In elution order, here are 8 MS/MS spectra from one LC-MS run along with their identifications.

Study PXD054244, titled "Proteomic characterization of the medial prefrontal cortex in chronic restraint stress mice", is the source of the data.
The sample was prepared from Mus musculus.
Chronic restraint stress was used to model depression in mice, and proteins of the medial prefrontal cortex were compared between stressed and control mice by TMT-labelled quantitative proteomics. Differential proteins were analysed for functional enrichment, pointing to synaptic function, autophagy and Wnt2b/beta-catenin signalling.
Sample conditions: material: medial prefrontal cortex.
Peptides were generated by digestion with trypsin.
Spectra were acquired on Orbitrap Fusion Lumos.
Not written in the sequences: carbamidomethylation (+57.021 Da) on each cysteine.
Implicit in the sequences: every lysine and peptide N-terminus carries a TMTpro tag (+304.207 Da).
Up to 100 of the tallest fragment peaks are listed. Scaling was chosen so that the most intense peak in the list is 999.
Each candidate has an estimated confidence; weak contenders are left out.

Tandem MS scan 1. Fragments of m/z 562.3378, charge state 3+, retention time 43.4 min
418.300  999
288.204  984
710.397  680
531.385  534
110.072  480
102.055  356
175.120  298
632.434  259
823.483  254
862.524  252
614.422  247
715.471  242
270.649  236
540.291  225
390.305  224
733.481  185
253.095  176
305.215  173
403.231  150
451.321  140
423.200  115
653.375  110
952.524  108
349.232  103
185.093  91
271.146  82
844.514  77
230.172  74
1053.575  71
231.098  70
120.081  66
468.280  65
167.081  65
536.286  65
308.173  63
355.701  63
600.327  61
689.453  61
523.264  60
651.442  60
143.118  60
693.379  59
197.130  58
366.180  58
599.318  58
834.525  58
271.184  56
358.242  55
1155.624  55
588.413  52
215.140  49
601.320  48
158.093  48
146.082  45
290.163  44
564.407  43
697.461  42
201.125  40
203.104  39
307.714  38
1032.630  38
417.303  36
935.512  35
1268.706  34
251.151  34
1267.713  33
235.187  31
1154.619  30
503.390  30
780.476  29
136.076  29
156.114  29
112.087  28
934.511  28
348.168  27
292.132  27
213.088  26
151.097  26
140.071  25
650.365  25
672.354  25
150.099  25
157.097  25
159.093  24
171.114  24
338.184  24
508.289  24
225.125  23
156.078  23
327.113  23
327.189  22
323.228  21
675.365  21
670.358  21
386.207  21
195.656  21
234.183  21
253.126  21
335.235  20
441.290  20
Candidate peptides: {"ILTTEIGLHDLR": "99%"}
Precursor error: +4.2 ppm; Bond coverage: 11 of 11; Measured neutral mass: 1683.992 Da
Fragment ions:
m/z 175.120: y1
m/z 288.204: y2
m/z 403.231: y3
m/z 540.291: y4
m/z 270.649: y4++
m/z 653.375: y5
m/z 327.189: y5++
m/z 710.397: y6
m/z 355.701: y6++
m/z 823.483: y7
m/z 952.524: y8
m/z 1053.575: y9
m/z 1154.619: y10
m/z 1267.713: y11
m/z 418.300: b1
m/z 531.385: b2
m/z 632.434: b3
m/z 733.481: b4
m/z 862.524: b5
m/z 1032.630: b7
m/z 158.093: y1-NH3
m/z 386.207: y3-NH3
m/z 523.264: y4-NH3
m/z 934.511: y8-H2O
m/z 614.422: b3-H2O
m/z 715.471: b4-H2O
m/z 844.514: b5-H2O
m/z 390.305: a1
m/z 503.390: a2
m/z 834.525: a5
m/z 143.118: int. IG-CO
m/z 171.114: int. IG
m/z 185.093: int. TT-H2O
m/z 197.130: int. LT-H2O
m/z 203.104: int. TT
m/z 213.088: int. TE-H2O
m/z 215.140: int. LT
m/z 231.098: int. TE
m/z 251.151: int. LH
m/z 253.095: int. HD
m/z 308.173: int. GLH
m/z 366.180: int. LHD
m/z 423.200: int. GLHD
m/z 102.055: imm. E
m/z 110.072: imm. H
m/z 112.087: imm. R-NH3
m/z 305.215: cleaved tag
m/z 1268.706: y11 isotope

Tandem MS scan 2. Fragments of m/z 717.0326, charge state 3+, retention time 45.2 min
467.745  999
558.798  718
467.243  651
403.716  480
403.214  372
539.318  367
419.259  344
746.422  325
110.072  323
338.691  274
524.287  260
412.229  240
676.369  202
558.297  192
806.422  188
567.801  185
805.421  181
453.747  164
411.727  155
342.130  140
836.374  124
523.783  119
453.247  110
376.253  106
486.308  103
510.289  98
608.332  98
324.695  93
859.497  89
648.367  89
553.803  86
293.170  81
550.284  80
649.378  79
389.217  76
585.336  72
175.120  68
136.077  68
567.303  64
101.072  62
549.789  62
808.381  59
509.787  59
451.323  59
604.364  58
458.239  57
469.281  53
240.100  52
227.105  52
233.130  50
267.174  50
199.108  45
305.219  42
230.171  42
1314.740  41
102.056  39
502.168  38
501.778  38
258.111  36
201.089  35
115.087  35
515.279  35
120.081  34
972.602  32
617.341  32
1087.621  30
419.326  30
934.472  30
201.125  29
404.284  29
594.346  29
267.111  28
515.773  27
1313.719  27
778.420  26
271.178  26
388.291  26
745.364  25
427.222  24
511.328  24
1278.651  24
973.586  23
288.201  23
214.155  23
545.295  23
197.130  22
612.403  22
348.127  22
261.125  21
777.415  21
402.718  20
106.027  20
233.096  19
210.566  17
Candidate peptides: {"NPCCPEDILPYPTIR": "90%"}
Precursor error: +4.2 ppm; Bond coverage: 10 of 14; Measured neutral mass: 2148.076 Da
Fragment ions:
m/z 175.120: y1
m/z 288.201: y2
m/z 486.308: y4
m/z 649.378: y5
m/z 746.422: y6
m/z 859.497: y7
m/z 972.602: y8
m/z 1087.621: y9
m/z 1313.719: y11
m/z 419.259: b1
m/z 836.374: b4
m/z 271.178: y2-NH3
m/z 469.281: y4-NH3
m/z 648.367: y11-H2O++
m/z 808.381: y13-H2O++
m/z 102.056: imm. E
m/z 136.077: imm. Y

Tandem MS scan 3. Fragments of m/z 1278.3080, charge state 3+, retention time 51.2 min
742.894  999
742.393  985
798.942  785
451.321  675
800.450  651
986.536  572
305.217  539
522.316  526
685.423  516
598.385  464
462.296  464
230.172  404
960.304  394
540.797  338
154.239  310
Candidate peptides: {"KADMANEDLLSDGTNENESGFWDSFK": "90%"}
Precursor error: +7.9 ppm; Bond coverage: 7 of 25; Measured neutral mass: 3831.902 Da
Fragment ions:
m/z 451.321: y1
m/z 685.423: y3
m/z 800.450: y4
m/z 986.536: y5
m/z 462.296: b3++
m/z 742.393: b8++
m/z 798.942: b9++
m/z 305.217: cleaved tag
m/z 742.894: b8++ isotope

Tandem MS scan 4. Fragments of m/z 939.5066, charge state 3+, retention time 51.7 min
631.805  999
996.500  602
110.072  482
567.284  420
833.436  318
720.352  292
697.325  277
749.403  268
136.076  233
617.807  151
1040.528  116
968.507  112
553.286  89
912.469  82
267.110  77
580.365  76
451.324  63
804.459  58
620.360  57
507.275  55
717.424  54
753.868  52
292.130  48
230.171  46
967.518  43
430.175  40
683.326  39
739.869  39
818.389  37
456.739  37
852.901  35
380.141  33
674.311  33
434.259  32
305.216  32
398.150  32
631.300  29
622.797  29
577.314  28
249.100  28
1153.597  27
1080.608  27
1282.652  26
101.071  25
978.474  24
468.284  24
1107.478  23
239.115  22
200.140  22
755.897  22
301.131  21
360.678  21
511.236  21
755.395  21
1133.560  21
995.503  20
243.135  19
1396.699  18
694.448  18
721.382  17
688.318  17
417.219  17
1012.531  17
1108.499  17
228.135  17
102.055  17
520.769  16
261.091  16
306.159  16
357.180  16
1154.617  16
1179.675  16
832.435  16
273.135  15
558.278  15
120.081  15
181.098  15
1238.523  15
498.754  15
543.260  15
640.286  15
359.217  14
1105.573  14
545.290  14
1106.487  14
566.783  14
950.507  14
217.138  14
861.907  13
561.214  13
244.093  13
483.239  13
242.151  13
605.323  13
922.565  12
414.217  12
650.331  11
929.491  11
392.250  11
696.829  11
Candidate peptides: {"SDLEYQLENIQVLYSHEK": "99%"}
Precursor error: +3.2 ppm; Bond coverage: 15 of 17; Measured neutral mass: 2815.498 Da
Fragment ions:
m/z 451.324: y1
m/z 580.365: y2
m/z 717.424: y3
m/z 359.217: y3++
m/z 804.459: y4
m/z 967.518: y5
m/z 1080.608: y6
m/z 1179.675: y7
m/z 392.250: b1
m/z 507.275: b2
m/z 620.360: b3
m/z 749.403: b4
m/z 912.469: b5
m/z 1040.528: b6
m/z 1282.652: b8
m/z 1396.699: b9
m/z 1012.531: a6
m/z 357.180: int. LEN
m/z 101.071: imm. Q
m/z 102.055: imm. E
m/z 110.072: imm. H
m/z 136.076: imm. Y
m/z 305.216: cleaved tag

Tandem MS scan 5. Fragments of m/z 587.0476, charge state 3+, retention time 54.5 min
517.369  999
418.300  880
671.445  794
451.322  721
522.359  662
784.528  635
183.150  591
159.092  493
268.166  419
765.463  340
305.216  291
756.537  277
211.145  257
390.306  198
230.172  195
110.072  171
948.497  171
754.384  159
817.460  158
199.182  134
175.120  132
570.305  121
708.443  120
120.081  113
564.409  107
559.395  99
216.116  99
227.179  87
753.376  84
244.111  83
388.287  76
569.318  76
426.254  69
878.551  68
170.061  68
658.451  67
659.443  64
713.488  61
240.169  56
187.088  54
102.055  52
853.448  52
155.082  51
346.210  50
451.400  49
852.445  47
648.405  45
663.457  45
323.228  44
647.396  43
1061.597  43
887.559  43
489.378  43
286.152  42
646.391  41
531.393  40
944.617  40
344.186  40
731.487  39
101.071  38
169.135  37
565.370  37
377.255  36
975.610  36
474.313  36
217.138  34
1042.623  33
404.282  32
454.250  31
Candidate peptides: {"IVPGLPLGWAK": "99%"}
Precursor error: +8.9 ppm; Bond coverage: 9 of 10; Measured neutral mass: 1758.121 Da
Fragment ions:
m/z 451.322: y1
m/z 522.359: y2
m/z 708.443: y3
m/z 765.463: y4
m/z 878.551: y5
m/z 975.610: y6
m/z 418.300: b1
m/z 517.369: b2
m/z 671.445: b4
m/z 784.528: b5
m/z 346.210: y3-NH3++
m/z 390.306: a1
m/z 489.378: a2
m/z 756.537: a5
m/z 155.082: int. PG
m/z 183.150: int. LP-CO
m/z 211.145: int. LP
m/z 216.116: int. GW-CO
m/z 244.111: int. GW
m/z 268.166: int. PGL
m/z 454.250: int. PLGW
m/z 159.092: imm. W
m/z 305.216: cleaved tag

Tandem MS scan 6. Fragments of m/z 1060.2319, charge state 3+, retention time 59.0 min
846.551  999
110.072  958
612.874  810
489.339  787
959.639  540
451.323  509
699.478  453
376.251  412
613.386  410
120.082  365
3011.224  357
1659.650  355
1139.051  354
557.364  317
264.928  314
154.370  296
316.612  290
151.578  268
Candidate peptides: {"ALPLFLHQVAETYFQEEDYEK": "90%"}
Precursor error: +6.9 ppm; Bond coverage: 7 of 20; Measured neutral mass: 3177.674 Da
Fragment ions:
m/z 451.323: y1
m/z 376.251: b1
m/z 489.339: b2
m/z 699.478: b4
m/z 846.551: b5
m/z 959.639: b6
m/z 612.874: b8++
m/z 110.072: imm. H
m/z 120.082: imm. F

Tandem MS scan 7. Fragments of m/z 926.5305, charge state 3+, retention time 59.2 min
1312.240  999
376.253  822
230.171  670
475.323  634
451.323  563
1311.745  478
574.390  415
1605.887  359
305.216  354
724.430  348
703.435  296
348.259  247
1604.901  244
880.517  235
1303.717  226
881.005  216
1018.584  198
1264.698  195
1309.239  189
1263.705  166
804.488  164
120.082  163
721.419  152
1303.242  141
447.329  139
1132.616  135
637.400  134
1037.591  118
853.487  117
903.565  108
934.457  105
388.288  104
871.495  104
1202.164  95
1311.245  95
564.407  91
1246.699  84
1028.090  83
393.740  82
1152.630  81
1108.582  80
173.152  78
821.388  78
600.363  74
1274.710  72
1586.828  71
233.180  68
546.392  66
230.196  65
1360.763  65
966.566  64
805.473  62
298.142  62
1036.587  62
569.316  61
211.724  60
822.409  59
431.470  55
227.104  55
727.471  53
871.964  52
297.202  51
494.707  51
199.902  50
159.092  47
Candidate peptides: {"AVVETVDNLLRPEALESWK": "99%"}
Precursor error: +2.8 ppm; Bond coverage: 15 of 18; Measured neutral mass: 2776.570 Da
Fragment ions:
m/z 451.323: y1
m/z 637.400: y2
m/z 724.430: y3
m/z 853.487: y4
m/z 966.566: y5
m/z 1037.591: y6
m/z 1263.705: y8
m/z 880.517: y12++
m/z 376.253: b1
m/z 475.323: b2
m/z 574.390: b3
m/z 703.435: b4
m/z 804.488: b5
m/z 903.565: b6
m/z 1018.584: b7
m/z 1132.616: b8
m/z 871.495: y12-H2O++
m/z 348.259: a1
m/z 447.329: a2
m/z 546.392: a3
m/z 227.104: int. PE
m/z 298.142: int. PEA
m/z 159.092: imm. W
m/z 305.216: cleaved tag
m/z 1264.698: y8 isotope

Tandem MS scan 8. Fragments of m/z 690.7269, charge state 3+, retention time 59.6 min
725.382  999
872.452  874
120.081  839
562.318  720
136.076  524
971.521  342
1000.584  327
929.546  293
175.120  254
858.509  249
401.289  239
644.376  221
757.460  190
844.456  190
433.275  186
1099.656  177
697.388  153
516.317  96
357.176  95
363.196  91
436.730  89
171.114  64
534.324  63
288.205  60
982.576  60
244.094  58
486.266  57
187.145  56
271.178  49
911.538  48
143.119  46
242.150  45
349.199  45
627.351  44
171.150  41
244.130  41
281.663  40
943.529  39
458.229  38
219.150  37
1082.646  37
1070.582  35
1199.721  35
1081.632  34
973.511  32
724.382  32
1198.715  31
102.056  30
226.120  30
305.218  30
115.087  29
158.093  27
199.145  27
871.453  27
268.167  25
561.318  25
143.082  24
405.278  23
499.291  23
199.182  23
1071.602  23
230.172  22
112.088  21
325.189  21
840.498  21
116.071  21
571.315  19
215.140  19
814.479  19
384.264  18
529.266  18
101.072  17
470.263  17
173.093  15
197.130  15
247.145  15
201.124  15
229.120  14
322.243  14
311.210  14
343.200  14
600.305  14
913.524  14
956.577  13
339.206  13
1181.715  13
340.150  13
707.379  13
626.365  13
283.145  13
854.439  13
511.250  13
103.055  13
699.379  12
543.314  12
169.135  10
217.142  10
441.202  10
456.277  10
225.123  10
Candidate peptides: {"QEYFVVAATLQDIIR": "99%"}
Precursor error: +5.2 ppm; Bond coverage: 14 of 14; Measured neutral mass: 2069.159 Da
Fragment ions:
m/z 175.120: y1
m/z 288.205: y2
m/z 401.289: y3
m/z 516.317: y4
m/z 644.376: y5
m/z 757.460: y6
m/z 858.509: y7
m/z 929.546: y8
m/z 1000.584: y9
m/z 1099.656: y10
m/z 1198.715: y11
m/z 433.275: b1
m/z 562.318: b2
m/z 725.382: b3
m/z 872.452: b4
m/z 971.521: b5
m/z 1070.582: b6
m/z 158.093: y1-NH3
m/z 271.178: y2-NH3
m/z 384.264: y3-NH3
m/z 499.291: y4-NH3
m/z 626.365: y5-H2O
m/z 627.351: y5-NH3
m/z 840.498: y7-H2O
m/z 911.538: y8-H2O
m/z 982.576: y9-H2O
m/z 1081.632: y10-H2O
m/z 854.439: b4-H2O
m/z 405.278: a1
m/z 534.324: a2
m/z 697.388: a3
m/z 844.456: a4
m/z 943.529: a5
m/z 115.087: int. AA-CO
m/z 143.082: int. AA
m/z 143.119: int. VA-CO
m/z 171.114: int. VA
m/z 171.150: int. VV-CO
m/z 173.093: int. AT
m/z 187.145: int. TL-CO
m/z 197.130: int. TL-H2O
m/z 199.145: int. VV
m/z 201.124: int. DI-CO
m/z 215.140: int. TL
m/z 219.150: int. FV-CO
m/z 226.120: int. AAT-H2O
m/z 229.120: int. DI
m/z 242.150: int. LQ
m/z 244.094: int. QD
m/z 244.130: int. AAT
m/z 247.145: int. FV
m/z 325.189: int. TLQ-H2O
m/z 343.200: int. TLQ
m/z 357.176: int. LQD
m/z 458.229: int. TLQD
m/z 470.263: int. LQDI
m/z 101.072: imm. Q
m/z 102.056: imm. E
m/z 112.088: imm. R-NH3
m/z 120.081: imm. F
m/z 136.076: imm. Y
m/z 305.218: cleaved tag
m/z 1199.721: y11 isotope